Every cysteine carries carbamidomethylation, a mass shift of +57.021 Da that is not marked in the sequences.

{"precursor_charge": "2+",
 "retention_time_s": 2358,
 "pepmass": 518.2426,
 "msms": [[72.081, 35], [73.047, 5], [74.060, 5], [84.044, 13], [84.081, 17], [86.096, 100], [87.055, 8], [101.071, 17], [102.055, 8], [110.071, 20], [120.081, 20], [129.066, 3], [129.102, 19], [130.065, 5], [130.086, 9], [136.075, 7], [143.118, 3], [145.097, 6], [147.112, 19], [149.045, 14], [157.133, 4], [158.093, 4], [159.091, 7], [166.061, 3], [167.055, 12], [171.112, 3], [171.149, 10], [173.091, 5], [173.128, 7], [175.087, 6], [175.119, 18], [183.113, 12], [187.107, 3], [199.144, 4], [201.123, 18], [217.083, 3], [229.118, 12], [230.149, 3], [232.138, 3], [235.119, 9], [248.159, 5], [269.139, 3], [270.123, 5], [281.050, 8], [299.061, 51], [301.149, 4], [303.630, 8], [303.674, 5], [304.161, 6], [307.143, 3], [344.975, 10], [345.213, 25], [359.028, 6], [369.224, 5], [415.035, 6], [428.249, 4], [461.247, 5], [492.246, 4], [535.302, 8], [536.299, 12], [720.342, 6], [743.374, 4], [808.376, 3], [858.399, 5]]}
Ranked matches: {"LDEWM[Oxidation]PTK": 0.99}
Molecular formula: C46H70N10O15S
Mass error: -3.5 ppm
Explained intensity: 41%
Source protein: Large ribosomal subunit protein mL39 (MRPL39, Q9NYK5)
Position in protein: 189-196
Species: Homo sapiens
Precursor neutral mass: 1034.471 Da
Peak annotations: 86.096 is imm. L/I, 345.213 is y3, 147.112 is y1, 129.102 is y1-H2O, 201.123 is a2, 84.081 is imm. K-NH3, 84.044 is imm. E-H2O, 229.118 is b2, 130.086 is y1-NH3, 102.055 is imm. E, 159.091 is imm. W, 74.060 is imm. T, 858.399 is y7-CH4SO, 248.159 is y2, 743.374 is y6-CH4SO, 492.246 is y4, 428.249 is y4-CH4SO, 230.149 is y2-H2O

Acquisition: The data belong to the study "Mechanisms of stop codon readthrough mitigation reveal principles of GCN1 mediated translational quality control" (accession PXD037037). Species listed for the study: Caenorhabditis elegans and Homo sapiens. The proteins were cleaved with trypsin. Fragmentation: HCD; instrument: Q Exactive HF.